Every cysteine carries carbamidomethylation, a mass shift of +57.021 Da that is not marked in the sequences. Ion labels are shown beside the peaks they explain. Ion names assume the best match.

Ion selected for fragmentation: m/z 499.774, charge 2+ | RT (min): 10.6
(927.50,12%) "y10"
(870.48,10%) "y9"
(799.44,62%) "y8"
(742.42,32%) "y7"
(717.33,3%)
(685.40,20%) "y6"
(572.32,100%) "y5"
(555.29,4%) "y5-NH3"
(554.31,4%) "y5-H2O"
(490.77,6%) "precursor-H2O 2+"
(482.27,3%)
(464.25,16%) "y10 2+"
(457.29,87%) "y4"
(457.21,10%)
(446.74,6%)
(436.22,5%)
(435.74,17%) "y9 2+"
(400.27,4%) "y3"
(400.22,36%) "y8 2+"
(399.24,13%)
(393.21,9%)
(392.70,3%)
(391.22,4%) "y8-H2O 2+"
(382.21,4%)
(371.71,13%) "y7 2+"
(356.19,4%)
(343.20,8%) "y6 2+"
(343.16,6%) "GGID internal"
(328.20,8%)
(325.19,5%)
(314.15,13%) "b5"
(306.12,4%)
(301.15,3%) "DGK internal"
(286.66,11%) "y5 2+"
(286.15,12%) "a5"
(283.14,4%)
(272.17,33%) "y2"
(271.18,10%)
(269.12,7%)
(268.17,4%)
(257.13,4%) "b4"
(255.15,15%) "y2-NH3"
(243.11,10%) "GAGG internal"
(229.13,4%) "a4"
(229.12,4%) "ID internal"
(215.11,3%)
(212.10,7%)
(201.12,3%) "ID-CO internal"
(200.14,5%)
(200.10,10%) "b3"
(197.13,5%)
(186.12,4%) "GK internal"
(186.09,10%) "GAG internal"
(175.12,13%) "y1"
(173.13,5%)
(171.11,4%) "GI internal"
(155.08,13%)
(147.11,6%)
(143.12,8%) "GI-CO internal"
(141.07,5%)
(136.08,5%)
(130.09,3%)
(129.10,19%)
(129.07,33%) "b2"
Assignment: AGAGGIDGKPR
Estimated probability: 99%
Other possibilities: nothing close
Modified residues: none; Chemical formula: C41H71N15O14; Measured neutral mass: 997.533 Da; Order taken from the database: none

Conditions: The biological material was derived from Homo sapiens. The sample: clinical group: histologically normal; time: adult; material: monocytes; extract: basic reversed-phase peptide fractionation; method: basic reversed-phase fractionation, LTQ Orbitrap Elite; fraction: 08. Fragmentation used: HCD.